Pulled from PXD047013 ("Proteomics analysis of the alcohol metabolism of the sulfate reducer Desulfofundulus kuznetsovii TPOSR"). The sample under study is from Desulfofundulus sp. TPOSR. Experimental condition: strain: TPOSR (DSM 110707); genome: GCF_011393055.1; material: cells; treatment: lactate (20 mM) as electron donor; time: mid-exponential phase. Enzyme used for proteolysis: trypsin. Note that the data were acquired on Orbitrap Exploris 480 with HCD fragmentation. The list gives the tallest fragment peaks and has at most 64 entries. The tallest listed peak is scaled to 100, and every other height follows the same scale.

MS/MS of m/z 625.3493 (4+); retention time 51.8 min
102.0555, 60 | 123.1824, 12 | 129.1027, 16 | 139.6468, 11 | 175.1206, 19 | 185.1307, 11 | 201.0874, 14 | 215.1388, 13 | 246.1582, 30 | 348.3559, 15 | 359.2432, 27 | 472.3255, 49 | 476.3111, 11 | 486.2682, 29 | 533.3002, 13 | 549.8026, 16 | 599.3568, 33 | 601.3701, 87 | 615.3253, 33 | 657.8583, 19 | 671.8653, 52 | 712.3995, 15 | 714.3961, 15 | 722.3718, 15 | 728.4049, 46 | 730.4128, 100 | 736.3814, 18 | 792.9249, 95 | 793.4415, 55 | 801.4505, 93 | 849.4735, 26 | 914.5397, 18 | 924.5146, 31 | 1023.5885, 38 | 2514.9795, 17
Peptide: RLTDIKNQEMLIEIAEELLAR
Chance of being right: 0.99
Mods: none
Calculated monoisotopic mass: 2497.3574 Da
Precursor mass error: +4.3 ppm
Share of listed intensity explained: 75%
Cleavages seen: 14 of 20
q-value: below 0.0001
Source protein: Uncharacterized protein (SAMN02745219_03494, A0A1M6MPL8)
Observed mass: 2497.368 Da
Residues the ladder does not order: R1-D4, K6-E9
Peaks accounted for: 102.0555 is E immonium, 175.1206 is y1, 185.1307 is internal IA, 201.0874 is internal AE, 215.1388 is internal LT, 246.1582 is y2, 359.2432 is y3, 472.3255 is y4, 486.2682 is b4, 549.8026 is b9++, 599.3568 is b5, 601.3701 is y5, 615.3253 is b10++, 671.8653 is b11++, 712.3995 is y6-H2O, 728.4049 is b12++, 730.4128 is y6, 792.9249 is b13++, 801.4505 is y7, 849.4735 is b14++, 914.5397 is y8